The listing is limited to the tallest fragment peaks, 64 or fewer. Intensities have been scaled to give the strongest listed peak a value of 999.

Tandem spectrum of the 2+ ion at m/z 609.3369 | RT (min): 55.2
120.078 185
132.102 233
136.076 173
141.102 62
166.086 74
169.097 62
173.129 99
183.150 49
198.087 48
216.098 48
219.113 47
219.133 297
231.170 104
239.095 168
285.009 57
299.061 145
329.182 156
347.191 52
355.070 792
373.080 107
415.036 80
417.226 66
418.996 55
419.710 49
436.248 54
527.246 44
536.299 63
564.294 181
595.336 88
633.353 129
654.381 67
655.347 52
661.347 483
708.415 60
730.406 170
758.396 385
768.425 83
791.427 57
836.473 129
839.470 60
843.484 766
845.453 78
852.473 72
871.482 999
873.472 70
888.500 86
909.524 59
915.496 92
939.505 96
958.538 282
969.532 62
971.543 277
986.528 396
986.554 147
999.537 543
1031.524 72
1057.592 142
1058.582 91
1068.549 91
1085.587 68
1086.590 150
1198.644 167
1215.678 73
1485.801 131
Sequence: YPRFPPIQSI (confidence 0.99)
Error: -1.0 ppm
Intensity explained: 56%
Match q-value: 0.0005
Protein match: H(+)/Cl(-) exchange transporter 7 (CLCN7, P51798)
Protein positions: 715-724
Organism: Homo sapiens
Measured neutral mass: 1216.659 Da
Order not fixed by the main ion series: Y1-R3
Peak labels:
120.078 185 F immonium
132.102 233 y1
136.076 173 Y immonium
141.102 62 unknown
166.086 74 unknown
169.097 62 unknown
173.129 99 unknown
183.150 49 unknown
198.087 48 unknown
216.098 48 unknown
219.113 47 unknown
219.133 297 y2
231.170 104 unknown
239.095 168 unknown
285.009 57 unknown
299.061 145 unknown
329.182 156 y3-H2O
347.191 52 y3
355.070 792 unknown
373.080 107 unknown
415.036 80 unknown
417.226 66 b3
418.996 55 unknown
419.710 49 unknown
436.248 54 b7 2+
527.246 44 unknown
536.299 63 a4
564.294 181 b4
595.336 88 PRFPP internal
633.353 129 a5
654.381 67 y6
655.347 52 unknown
661.347 483 b5
708.415 60 PRFPPI internal
730.406 170 a6
758.396 385 b6
768.425 83 unknown
791.427 57 unknown
836.473 129 unknown
839.470 60 unknown
843.484 766 a7
845.453 78 unknown
852.473 72 unknown
871.482 999 b7
873.472 70 unknown
888.500 86 unknown
909.524 59 unknown
915.496 92 unknown
939.505 96 unknown
958.538 282 unknown
969.532 62 unknown
971.543 277 a8
986.528 396 unknown
986.554 147 unknown
999.537 543 b8
1031.524 72 unknown
1057.592 142 unknown
1058.582 91 a9
1068.549 91 b9-H2O
1085.587 68 unknown
1086.590 150 b9
1198.644 167 unknown
1215.678 73 unknown
1485.801 131 unknown
Another precursor seems to contribute: APTQEKIFAVL (2+, m/z 608.85): b2 169.097, y2 231.170, b5 527.246, b7 768.425, b8 915.496, b9 986.528

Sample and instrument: The sample is from Homo sapiens. Conditions of this sample: strain: C1R.B*07:02; material: B-lymphoblastoid cells; genotype: transfected with HLA-B*07:02; treatment: uninfected; extract: HLA class I peptides immunopurified with W6/32 antibody; fraction: pool 7. Protease treatment was omitted before the peptides were measured. Instrument used: Q Exactive.